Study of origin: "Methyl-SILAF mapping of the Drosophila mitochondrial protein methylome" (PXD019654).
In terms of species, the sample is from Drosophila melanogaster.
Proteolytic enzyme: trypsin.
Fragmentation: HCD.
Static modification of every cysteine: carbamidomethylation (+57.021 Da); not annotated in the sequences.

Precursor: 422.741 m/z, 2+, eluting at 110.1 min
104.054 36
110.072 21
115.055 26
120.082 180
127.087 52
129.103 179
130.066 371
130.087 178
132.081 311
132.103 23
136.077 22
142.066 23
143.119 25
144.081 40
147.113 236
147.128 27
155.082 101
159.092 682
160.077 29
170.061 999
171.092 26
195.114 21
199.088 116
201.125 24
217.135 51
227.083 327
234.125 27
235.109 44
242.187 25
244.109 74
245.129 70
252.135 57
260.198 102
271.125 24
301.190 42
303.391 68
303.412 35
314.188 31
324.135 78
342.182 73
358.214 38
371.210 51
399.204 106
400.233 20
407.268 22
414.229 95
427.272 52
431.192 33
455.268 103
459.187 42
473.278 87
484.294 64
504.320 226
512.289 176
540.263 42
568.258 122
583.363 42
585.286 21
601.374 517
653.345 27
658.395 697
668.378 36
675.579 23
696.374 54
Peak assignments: y1 +K 147.113 | y2 +L 260.198 | y3 +F 407.268 | y4 +P 504.320 | y5 +P 601.374 | y5(2+) 301.190 | y6 +G 658.395 | b2 +WG 244.109 | b5 +PPF 585.286 | y1-H2O 129.103 | y1-NH3 130.087 | y2-H2O 242.187 | p-NH3(2+) 414.229 | int. GP-CO 127.087 | int. GP 155.082 | int. PP 195.114 | int. PF-CO 217.135 | int. PF 245.129 | int. GPP 252.135 | int. PPF 342.182 | int. PFL 358.214 | int. GPPF 399.204 | int. PPFL 455.268 | imm. F 120.082 | imm. W 159.092
Suggested sequence: WGPPFLK
Confidence: almost certain
Formula: C44H61N9O8; Calculated mass: 843.4643 Da; Backbone bonds with an ion: 6 of 6; Species: Drosophila melanogaster; Residues whose order the peaks leave open: none